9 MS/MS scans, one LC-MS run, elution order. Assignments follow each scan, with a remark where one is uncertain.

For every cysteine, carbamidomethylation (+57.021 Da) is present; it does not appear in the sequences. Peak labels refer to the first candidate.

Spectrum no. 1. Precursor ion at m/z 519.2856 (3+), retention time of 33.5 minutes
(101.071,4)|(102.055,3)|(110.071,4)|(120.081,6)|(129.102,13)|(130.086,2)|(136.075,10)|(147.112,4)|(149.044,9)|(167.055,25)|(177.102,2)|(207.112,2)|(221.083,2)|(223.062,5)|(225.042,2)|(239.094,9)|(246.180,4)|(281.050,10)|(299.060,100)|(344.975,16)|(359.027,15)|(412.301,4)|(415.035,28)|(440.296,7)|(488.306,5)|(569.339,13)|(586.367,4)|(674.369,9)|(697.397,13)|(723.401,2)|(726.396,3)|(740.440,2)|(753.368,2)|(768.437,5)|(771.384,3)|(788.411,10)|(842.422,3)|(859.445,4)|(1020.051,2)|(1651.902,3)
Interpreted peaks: y1 at 147.112, y2 at 246.180, y4 at 488.306, y6 at 674.369, y7 at 788.411, y8 at 859.445, b4 at 440.296, b5 at 569.339, b6 at 697.397, b7 at 768.437, y1-H2O at 129.102, y1-NH3 at 130.086, y7-NH3 at 771.384, y8-NH3 at 842.422, b2-NH3++ at 120.081, a4 at 412.301, a7 at 740.440, imm Q at 101.071, imm E at 102.055
Putative peptide: VRALEQANGELEVK
Confidence: 0.99

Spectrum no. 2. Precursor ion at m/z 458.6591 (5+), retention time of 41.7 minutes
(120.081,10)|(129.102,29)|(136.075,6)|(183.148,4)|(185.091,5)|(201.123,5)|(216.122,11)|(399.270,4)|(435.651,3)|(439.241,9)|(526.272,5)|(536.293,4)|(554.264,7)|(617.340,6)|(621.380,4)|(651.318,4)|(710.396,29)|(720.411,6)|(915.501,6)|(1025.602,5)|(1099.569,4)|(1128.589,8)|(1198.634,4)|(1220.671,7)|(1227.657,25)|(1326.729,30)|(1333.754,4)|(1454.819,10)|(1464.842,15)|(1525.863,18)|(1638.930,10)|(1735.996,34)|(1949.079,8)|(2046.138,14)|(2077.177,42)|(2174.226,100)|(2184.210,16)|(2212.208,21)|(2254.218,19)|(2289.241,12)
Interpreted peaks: y5 at 710.396, y8 at 1128.589, y9 at 1227.657, y10 at 1326.729, y11 at 1454.819, y12 at 1525.863, y13 at 1638.930, y14 at 1735.996, y18 at 2077.177, y19 at 2174.226, y19^5 at 435.651, b6 at 554.264, b7 at 651.318, b14 at 1464.842, y1-H2O at 129.102, a2 at 185.091, a6 at 526.272, p at 2289.241, internal PGRGA at 439.241, internal PGRGAP at 536.293, imm F at 120.081, imm Y at 136.075
Putative peptide: DPGRGAPLAKVVFRDPYRFK
Confidence: 0.99

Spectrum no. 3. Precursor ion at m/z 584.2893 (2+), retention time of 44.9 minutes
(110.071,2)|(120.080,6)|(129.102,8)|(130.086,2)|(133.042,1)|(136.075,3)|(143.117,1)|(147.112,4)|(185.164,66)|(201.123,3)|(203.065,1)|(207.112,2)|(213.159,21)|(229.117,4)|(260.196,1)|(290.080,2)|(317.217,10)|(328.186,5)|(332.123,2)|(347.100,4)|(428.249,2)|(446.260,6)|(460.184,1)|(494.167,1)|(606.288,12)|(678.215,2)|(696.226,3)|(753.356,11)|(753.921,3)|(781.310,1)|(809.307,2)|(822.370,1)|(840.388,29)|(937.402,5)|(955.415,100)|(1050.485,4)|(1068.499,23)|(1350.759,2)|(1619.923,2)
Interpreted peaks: y1 at 147.112, y2 at 260.196, y3 at 317.217, y4 at 446.260, y5 at 606.288, y6 at 753.356, y7 at 840.388, y8 at 955.415, y9 at 1068.499, b2 at 213.159, b3 at 328.186, y1-H2O at 129.102, y1-NH3 at 130.086, y4-H2O at 428.249, y8-H2O at 937.402, y9-H2O at 1050.485, a2 at 185.164, internal LD-CO at 201.123, internal DS at 203.065, internal LD at 229.117, internal CE at 290.080, internal CEG at 347.100, internal CEGL at 460.184, internal FCEG at 494.167, imm F at 120.080, imm C(cam) at 133.042
Putative peptide: VLDSFCEGLK
Confidence: 0.99

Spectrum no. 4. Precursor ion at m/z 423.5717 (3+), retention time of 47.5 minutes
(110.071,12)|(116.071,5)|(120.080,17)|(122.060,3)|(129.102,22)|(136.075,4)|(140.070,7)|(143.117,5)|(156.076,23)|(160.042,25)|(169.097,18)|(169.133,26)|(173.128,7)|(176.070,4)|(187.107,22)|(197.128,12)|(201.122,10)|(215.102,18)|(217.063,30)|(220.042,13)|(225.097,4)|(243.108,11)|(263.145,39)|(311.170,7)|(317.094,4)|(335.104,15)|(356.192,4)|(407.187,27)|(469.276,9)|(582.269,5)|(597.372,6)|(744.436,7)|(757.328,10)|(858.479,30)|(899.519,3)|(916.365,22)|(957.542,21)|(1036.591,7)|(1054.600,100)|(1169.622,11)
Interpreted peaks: y1 at 156.076, y2 at 243.108, y2++ at 122.060, y3 at 356.192, y4 at 469.276, y5 at 597.372, y6 at 744.436, y7 at 858.479, y8 at 957.542, y9 at 1054.600, y10 at 1169.622, b2 at 215.102, y2-H2O at 225.097, y9-H2O at 1036.591, a2 at 187.107, internal PV-CO at 169.133, internal LS-CO at 173.128, internal PV at 197.128, internal LS at 201.122, internal PVN at 311.170, imm H at 110.071, imm F at 120.080
Putative peptide: VDPVNFKLLSH
Confidence: 0.99

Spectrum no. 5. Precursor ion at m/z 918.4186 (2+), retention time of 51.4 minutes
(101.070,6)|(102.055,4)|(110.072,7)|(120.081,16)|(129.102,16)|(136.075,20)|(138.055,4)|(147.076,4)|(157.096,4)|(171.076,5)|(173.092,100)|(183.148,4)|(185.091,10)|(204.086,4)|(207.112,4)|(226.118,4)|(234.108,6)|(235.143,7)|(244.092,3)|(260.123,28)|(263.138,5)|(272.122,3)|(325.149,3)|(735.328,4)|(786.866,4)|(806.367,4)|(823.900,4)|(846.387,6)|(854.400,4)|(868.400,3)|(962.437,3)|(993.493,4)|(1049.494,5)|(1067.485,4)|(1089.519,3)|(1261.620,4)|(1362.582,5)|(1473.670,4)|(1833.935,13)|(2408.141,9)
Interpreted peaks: y2 at 173.092, y3 at 260.123, b15 at 1362.582, b2-H2O at 185.091, b3-H2O at 272.122, b9-H2O at 806.367, b12-H2O at 1067.485, imm Y at 136.075
Putative peptide: TTSGYSGGLSSSYGGLTSPG
Confidence: 0.60

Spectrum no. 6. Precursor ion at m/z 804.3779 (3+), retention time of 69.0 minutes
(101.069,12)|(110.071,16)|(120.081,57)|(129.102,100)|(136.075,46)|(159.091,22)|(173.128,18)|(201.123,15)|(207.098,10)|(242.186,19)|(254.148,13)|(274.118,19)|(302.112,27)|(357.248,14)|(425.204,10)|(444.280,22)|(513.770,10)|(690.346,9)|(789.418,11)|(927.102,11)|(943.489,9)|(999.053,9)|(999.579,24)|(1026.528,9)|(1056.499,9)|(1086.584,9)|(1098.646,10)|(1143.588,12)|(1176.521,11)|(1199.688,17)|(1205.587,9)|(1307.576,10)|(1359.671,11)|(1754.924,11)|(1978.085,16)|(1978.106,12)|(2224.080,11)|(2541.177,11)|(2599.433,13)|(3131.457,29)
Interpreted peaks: nothing assigned
Putative peptide: no reliable match

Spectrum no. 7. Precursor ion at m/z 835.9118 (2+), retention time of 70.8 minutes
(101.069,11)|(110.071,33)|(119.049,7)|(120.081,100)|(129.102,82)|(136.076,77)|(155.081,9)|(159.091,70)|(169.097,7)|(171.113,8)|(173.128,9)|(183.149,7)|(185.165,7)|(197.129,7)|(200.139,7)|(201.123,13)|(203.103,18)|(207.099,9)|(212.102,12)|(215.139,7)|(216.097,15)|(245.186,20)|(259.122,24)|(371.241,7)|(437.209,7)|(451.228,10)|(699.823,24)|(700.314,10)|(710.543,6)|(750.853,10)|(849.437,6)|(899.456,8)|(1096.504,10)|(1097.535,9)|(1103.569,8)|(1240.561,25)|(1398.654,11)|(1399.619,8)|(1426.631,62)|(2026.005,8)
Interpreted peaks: y2 at 245.186, y10 at 1103.569, b10 at 1096.504, b12 at 1240.561, b13 at 1426.631, imm F at 120.081, imm W at 159.091
Putative peptide: FADSFDRGSLSGWIL
Confidence: 0.90

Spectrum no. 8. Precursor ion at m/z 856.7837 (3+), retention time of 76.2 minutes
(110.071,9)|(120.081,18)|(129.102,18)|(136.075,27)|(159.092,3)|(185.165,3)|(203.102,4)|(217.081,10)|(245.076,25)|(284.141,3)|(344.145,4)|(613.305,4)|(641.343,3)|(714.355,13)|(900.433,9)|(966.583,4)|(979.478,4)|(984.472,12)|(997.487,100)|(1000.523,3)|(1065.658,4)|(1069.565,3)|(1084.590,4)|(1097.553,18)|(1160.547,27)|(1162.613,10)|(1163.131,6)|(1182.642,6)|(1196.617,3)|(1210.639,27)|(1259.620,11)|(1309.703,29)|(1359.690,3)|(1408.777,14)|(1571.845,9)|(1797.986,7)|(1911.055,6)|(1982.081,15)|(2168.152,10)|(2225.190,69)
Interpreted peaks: y4 at 613.305, y5 at 714.355, y6 at 900.433, y7 at 997.487, y8 at 1160.547, y9 at 1259.620, y14 at 1797.986, y15 at 1911.055, y16 at 1982.081, y18 at 2168.152, y18++ at 1084.590, y19 at 2225.190, y20++ at 1162.613, b2 at 245.076, b3 at 344.145, b10 at 984.472, b11 at 1097.553, b12 at 1210.639, b13 at 1309.703, b14 at 1408.777, b15 at 1571.845, y7-H2O at 979.478, a2 at 217.081, a11 at 1069.565, a12 at 1182.642, internal PW at 284.141, imm F at 120.081, imm Y at 136.075, imm W at 159.092
Putative peptide: DEVGGEALGRLLVVYPWTQRYF
Confidence: 0.99

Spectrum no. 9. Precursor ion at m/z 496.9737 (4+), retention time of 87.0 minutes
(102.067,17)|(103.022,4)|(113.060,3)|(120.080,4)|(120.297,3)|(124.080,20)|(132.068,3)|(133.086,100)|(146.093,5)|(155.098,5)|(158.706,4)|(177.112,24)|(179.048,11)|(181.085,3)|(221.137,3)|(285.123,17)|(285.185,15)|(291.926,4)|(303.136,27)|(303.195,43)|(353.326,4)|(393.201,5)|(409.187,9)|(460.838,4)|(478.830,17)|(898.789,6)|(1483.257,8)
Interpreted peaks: nothing assigned
Putative peptide: no peptide assigned

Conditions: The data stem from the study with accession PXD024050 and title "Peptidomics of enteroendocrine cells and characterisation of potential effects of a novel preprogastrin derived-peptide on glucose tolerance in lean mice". Sample: Mus musculus. No protease digestion was performed before the peptides were measured. Instrument | Q Exactive.